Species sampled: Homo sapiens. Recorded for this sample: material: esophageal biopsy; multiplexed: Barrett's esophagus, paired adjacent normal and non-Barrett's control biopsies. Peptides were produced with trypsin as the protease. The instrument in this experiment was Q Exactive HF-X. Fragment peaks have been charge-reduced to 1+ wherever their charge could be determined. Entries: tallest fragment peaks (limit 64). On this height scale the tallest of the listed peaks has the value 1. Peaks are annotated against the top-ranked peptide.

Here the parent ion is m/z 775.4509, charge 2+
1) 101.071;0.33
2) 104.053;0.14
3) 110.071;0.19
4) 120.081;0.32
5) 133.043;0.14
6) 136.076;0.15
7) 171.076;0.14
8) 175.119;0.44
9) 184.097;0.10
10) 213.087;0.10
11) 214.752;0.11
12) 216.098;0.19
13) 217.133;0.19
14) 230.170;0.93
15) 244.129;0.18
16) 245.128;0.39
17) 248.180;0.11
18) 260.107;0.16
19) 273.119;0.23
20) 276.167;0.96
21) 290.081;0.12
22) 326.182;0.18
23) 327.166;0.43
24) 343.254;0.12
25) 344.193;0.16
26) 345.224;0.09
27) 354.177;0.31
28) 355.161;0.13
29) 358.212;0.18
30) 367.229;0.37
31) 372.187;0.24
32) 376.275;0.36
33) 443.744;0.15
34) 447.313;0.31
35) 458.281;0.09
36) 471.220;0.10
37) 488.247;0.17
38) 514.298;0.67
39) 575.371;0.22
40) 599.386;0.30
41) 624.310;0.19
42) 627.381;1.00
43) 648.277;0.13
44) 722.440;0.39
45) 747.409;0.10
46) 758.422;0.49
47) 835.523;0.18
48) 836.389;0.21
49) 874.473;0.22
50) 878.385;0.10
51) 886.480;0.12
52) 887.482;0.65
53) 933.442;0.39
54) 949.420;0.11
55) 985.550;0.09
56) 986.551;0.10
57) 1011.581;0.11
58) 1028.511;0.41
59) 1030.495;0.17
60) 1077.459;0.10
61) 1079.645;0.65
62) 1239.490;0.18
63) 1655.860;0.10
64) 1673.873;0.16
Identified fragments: y1 +K[TMT6plex] = 376.275, y2 +A = 447.313, y3 +Q = 575.371, y4 +F = 722.440, y5 +I = 835.523, y7 +PF = 1079.645, b2 +QS = 216.098, b3 +G = 273.119, b4 +V = 372.187, b4-H2O = 354.177, b4-NH3 = 355.161, a1 = 101.071, a4 = 344.193, int(SGV) = 244.129, int(PFI) = 358.212, Imm-F = 120.081, whole tag = 230.170
Rank 1: QSGVVPFIFQAK[TMT6plex] (very strong)
PTMs: a TMT 6/10/11-plex tag on K12; Formula: C71[13C]4H117N16[15N]O18; Share of listed intensity explained: 32%; Protein's organism: Homo sapiens; Neutral mass: 1548.887 Da